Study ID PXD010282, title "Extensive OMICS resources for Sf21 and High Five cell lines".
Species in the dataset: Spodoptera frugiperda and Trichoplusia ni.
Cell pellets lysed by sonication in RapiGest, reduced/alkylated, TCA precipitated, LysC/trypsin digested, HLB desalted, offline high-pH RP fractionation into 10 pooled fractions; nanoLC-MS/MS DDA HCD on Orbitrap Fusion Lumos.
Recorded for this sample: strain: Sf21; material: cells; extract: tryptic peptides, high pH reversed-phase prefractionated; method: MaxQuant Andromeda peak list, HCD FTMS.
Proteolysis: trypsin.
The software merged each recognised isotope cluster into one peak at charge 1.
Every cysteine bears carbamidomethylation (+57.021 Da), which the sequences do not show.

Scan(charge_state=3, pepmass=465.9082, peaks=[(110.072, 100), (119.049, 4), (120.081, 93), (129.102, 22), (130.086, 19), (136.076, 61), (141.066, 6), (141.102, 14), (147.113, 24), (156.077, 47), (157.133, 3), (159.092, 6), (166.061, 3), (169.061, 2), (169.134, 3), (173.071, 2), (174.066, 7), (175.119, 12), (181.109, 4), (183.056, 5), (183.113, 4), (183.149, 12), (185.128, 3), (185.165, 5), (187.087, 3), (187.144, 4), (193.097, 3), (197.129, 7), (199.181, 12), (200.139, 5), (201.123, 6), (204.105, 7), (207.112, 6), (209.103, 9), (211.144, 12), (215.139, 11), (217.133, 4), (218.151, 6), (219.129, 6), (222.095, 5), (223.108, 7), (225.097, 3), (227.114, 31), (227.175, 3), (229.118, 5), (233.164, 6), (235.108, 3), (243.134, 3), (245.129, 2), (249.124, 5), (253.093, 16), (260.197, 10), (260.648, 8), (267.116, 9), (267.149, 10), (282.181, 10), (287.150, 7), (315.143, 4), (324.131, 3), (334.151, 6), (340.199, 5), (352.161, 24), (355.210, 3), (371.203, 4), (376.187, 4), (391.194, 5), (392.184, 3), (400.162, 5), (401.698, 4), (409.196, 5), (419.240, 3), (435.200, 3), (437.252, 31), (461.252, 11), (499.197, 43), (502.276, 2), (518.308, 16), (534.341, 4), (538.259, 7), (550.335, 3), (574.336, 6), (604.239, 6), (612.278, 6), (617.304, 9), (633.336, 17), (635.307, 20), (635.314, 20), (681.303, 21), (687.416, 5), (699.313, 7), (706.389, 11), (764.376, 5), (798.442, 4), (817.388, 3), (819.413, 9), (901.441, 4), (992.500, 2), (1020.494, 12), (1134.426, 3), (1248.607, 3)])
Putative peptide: HDVM[Oxidation]ISFLPLAH
Chance of being right: 0.99
Molecular formula: C64H98N16O17S
Calculated monoisotopic mass: 1394.7017 Da
Intensity explained: 50%
Bond coverage: 10 of 11
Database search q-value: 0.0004
Neutral mass: 1394.703 Da
Specificity: one end was not made by the enzyme
What each peak is: 110.072 (imm H), 120.081 (imm F), 156.077 (y1), 157.133 (int. LA-CO), 183.113 (int. IS-H2O), 183.149 (int. LP-CO), 185.128 (int. LA), 201.123 (int. IS), 207.112 (int. SF-CO), 209.103 (y2-H2O), 211.144 (int. LP), 219.129 (y4++), 225.097 (a2), 227.114 (y2), 235.108 (int. SF), 253.093 (b2), 282.181 (int. PLA), 334.151 (b3-H2O), 340.199 (y3), 352.161 (b3), 419.240 (y4-H2O), 435.200 (b4-CH4SO), 437.252 (y4), 499.197 (b4), 550.335 (y5), 612.278 (b5), 635.314 (b6-CH4SO), 681.303 (b6-H2O), 699.313 (b6)